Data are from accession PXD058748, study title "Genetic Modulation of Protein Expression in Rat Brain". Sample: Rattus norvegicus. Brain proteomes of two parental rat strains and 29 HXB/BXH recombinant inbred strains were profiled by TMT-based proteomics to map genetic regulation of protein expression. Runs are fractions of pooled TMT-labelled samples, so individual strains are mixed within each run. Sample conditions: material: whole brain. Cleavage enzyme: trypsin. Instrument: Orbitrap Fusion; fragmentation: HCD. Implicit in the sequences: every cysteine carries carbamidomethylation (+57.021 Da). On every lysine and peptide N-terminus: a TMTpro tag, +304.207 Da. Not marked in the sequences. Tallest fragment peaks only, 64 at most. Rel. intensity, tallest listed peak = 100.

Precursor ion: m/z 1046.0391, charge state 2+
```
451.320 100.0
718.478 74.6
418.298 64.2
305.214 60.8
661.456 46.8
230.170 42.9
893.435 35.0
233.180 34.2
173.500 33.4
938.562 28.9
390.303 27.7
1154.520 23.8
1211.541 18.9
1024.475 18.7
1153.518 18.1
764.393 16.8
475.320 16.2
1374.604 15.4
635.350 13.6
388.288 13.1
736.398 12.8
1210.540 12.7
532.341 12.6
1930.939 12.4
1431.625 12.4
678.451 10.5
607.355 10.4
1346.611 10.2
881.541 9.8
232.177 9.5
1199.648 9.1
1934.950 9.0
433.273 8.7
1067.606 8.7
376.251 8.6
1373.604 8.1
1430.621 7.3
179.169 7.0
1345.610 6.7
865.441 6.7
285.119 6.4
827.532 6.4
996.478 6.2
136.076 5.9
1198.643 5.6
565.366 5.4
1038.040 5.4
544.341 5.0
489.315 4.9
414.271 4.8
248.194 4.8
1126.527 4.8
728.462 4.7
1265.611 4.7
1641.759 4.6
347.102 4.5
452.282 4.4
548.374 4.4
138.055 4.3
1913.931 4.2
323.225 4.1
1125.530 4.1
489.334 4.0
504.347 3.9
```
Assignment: LGCEEMEGYGPLK
Assignment confidence: 0.99
Modified residues: only the fixed ones
Calculated monoisotopic mass: 2090.0673 Da
Precursor error: -1.8 ppm
Explained intensity: 69%
Backbone bonds with an ion: 11 of 12
From protein: 3-phosphoinositide-dependent protein kinase 1 (Pdpk1, O55173)
Residues: 328-340
Precursor neutral mass: 2090.064 Da
Fragment matches: 451.320 -> y1; 661.456 -> y3; 718.478 -> y4; 881.541 -> y5; 938.562 -> y6; 1067.606 -> y7; 1198.643 -> y8; 418.298 -> b1; 475.320 -> b2; 635.350 -> b3; 764.393 -> b4; 893.435 -> b5; 1024.475 -> b6; 1153.518 -> b7; 1210.540 -> b8; 1373.604 -> b9; 1430.621 -> b10; 390.303 -> a1; 607.355 -> a3; 736.398 -> a4; 865.441 -> a5; 996.478 -> a6; 1125.530 -> a7; 1345.610 -> a9; 347.102 -> int GCE; 136.076 -> imm(Y); 305.214 -> intact tag; 1126.527 -> a7 13C; 1154.520 -> b7 13C; 1211.541 -> b8 13C; 1346.611 -> a9 13C; 1431.625 -> b10 13C